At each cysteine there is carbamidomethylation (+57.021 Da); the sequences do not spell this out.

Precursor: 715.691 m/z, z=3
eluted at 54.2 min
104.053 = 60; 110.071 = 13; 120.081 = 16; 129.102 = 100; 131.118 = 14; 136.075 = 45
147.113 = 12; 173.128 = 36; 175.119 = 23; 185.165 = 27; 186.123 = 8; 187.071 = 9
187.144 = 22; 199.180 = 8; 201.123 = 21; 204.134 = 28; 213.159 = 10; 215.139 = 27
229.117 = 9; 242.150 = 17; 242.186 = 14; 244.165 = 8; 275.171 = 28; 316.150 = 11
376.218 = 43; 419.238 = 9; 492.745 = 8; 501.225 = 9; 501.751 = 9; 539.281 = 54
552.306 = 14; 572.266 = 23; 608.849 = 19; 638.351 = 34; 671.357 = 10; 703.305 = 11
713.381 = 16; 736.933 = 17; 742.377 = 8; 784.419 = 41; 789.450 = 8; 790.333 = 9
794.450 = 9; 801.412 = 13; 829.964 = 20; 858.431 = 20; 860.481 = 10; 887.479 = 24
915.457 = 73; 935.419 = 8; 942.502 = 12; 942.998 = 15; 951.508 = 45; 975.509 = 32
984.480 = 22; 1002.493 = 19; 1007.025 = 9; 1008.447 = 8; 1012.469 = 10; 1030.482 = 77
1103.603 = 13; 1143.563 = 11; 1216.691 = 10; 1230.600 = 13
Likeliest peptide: VLKGEADAMSLDGGYVYTAGK (99%)
Chemical formula: C94H149N23O32S
Monoisotopic mass: 2144.0460 Da
Explained intensity: 64%
Bonds covered: 15 of 20
Neutral mass: 2144.051 Da
What each peak is: 104.053 imm(M) | 129.102 y(1)-H2O+ | 136.075 imm(Y) | 147.113 y(1)+ | 173.128 SL-CO internal | 185.165 a(2)+ | 186.123 y(2)-H2O+ | 187.071 GE internal | 201.123 SL internal | 204.134 y(2)+ | 213.159 b(2)+ | 229.117 LD internal | 242.186 LK internal | 275.171 y(3)+ | 316.150 SLD internal | 376.218 y(4)+ | 492.745 b(10)-H2O++ | 501.751 b(10)++ | 539.281 y(5)+ | 638.351 y(6)+ | 713.381 b(7)+ | 784.419 b(8)+ | 801.412 y(7)+ | 858.431 y(8)+ | 915.457 b(9)+ | 984.480 b(10)-H2O+ | 1002.493 b(10)+ | 1012.469 y(10)-H2O+ | 1030.482 y(10)+ | 1143.563 y(11)+ | 1230.600 b(12)+

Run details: organism=Homo sapiens. Recorded for this sample: material: ejaculated spermatozoa. The fragmentation method was HCD.